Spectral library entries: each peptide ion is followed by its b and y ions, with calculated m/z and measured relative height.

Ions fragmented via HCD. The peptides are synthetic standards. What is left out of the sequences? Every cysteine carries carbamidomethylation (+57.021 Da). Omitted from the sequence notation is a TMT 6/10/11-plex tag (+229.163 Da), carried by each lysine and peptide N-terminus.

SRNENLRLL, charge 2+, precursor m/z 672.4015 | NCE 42
x=943.516 y=33 b(6)+, x=871.500 y=41 y(7)+, x=830.432 y=33 b(5)+, x=757.457 y=20 y(6)+, x=716.389 y=35 b(4)+, x=628.414 y=53 y(5)+
x=606.854 y=53 b(8)++, x=587.346 y=14 b(3)+, x=550.312 y=100 b(7)++, x=514.371 y=18 y(4)+, x=514.304 y=8 y(8)++, x=473.303 y=27 b(2)+
x=472.262 y=22 b(6)++, x=415.720 y=49 b(5)++, x=401.287 y=27 y(3)+, x=358.698 y=29 b(4)++, x=317.202 y=24 b(1)+, x=245.186 y=29 y(2)+
x=132.102 y=12 y(1)+

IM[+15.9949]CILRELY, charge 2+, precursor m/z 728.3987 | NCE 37
x=1113.543 y=24 y(8)+, x=966.508 y=83 y(7)+, x=876.488 y=34 b(5)+, x=806.477 y=46 y(6)+, x=763.404 y=61 b(4)+, x=693.393 y=29 y(5)+
x=650.320 y=32 b(3)+, x=581.320 y=34 b(7)++, x=580.309 y=12 y(4)+, x=516.798 y=10 b(6)++, x=490.290 y=20 b(2)+, x=343.254 y=100 b(1)+
x=295.165 y=22 y(2)+, x=182.081 y=37 y(1)+

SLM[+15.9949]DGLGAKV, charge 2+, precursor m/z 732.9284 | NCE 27
x=1148.655 y=5 y(9)+, x=1035.571 y=3 y(8)+, x=990.513 y=4 b(8)+, x=888.535 y=5 y(7)+, x=862.454 y=9 b(6)+, x=773.508 y=100 y(6)+
x=716.487 y=3 y(5)+, x=692.349 y=86 b(4)+, x=674.389 y=43 b(9)++, x=603.403 y=18 y(4)+, x=577.322 y=5 b(3)+, x=546.381 y=3 y(3)+
x=475.344 y=11 y(2)+, x=430.286 y=12 b(2)+, x=317.202 y=14 b(1)+

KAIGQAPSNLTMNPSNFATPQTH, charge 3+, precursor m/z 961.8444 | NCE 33
x=1785.009 y=1 b(13)+, x=1670.966 y=1 b(12)+, x=1539.926 y=2 b(11)+, x=1445.648 y=2 y(13)+, x=1438.878 y=2 b(10)+, x=1344.600 y=2 y(12)+
x=1325.794 y=4 b(9)+, x=1213.560 y=4 y(11)+, x=1211.751 y=2 b(8)+, x=1201.649 y=2 b(19)++, x=1151.125 y=2 b(18)++, x=1115.606 y=2 b(17)++
x=1099.517 y=16 y(10)+, x=1042.072 y=2 b(16)++, x=1027.666 y=25 b(6)+, x=1002.464 y=3 y(9)+, x=985.051 y=2 b(15)++, x=915.432 y=3 y(8)+
x=893.008 y=23 b(13)++, x=835.987 y=7 b(12)++, x=828.571 y=4 b(4)+, x=801.389 y=5 y(7)+, x=770.467 y=29 b(11)++, x=719.943 y=35 b(10)++
x=663.401 y=55 b(9)++, x=658.465 y=7 b(2)+, x=654.321 y=4 y(6)+, x=607.283 y=1 y(11)++, x=606.379 y=12 b(8)++, x=587.428 y=9 b(1)+
x=583.283 y=17 y(5)+, x=562.863 y=4 b(7)++, x=550.262 y=5 y(10)++, x=514.337 y=51 b(6)++, x=482.236 y=100 y(4)+, x=478.818 y=38 b(5)++
x=414.789 y=4 b(4)++, x=386.278 y=5 b(3)++, x=385.183 y=4 y(3)+, x=329.736 y=3 b(2)++, x=294.218 y=1 b(1)++, x=257.124 y=35 y(2)+
x=156.077 y=29 y(1)+